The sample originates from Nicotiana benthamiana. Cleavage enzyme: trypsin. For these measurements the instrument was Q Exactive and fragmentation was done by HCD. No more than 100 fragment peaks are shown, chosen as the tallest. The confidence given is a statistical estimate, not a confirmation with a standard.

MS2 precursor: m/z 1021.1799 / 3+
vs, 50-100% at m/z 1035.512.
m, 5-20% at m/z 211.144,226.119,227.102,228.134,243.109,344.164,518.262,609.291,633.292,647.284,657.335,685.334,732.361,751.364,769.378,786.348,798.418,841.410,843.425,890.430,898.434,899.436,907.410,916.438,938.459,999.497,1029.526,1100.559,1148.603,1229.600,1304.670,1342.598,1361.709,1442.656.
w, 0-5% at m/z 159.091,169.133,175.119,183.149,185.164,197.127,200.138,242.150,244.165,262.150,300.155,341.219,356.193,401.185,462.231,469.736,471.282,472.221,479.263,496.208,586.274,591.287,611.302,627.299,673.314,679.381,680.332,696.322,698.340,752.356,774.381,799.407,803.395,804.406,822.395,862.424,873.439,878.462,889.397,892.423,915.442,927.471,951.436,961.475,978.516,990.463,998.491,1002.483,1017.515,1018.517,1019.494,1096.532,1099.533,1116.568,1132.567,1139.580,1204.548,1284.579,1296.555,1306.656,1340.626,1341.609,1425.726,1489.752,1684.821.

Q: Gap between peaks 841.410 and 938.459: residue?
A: That is a gap of 97.049, so it matches proline (P) (residue mass 97.053).

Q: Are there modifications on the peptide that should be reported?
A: Yes, specifically oxidation on M15.

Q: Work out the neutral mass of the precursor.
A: M = (m/z − 1.00728) × 3 = 3060.518 Da.

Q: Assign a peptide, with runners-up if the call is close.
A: EGPETIAAFIAEPVM[+15.9949]GAGGVIPPPATYFDK
Estimated confidence: very high
Also possible: none

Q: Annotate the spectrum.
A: 169.133 [internal-PV-CO], 183.149 [internal-IP-CO], 197.127 [internal-PV], 211.144 [internal-IP], 227.102 [internal-PE], 243.109 [internal-GAGG], 344.164 [internal-PVM[+15.9949]], 401.185 [internal-PVM[+15.9949]G], 469.736 [y8²⁺], 472.221 [internal-PVM[+15.9949]GA], 496.208 [b5-H2O], 518.262 [y9²⁺], 609.291 [b6-H2O], 627.299 [b6], 673.314 [y5], 680.332 [b7-H2O], 698.340 [b7], 751.364 [b8-H2O], 769.378 [b8], 841.410 [y7], 898.434 [b9-H2O], 916.438 [b9], 938.459 [y8], 1017.515 [y9-H2O], 1029.526 [b10], 1035.512 [y9], 1100.559 [b11], 1148.603 [y10], 1229.600 [b12], 1304.670 [y12], 1361.709 [y13], 1425.726 [b14], 1489.752 [y15]

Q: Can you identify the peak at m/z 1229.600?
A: That peak, m/z 1229.600, is b12: the first 12 residues (EGPETIAAFIAE), charge 1+.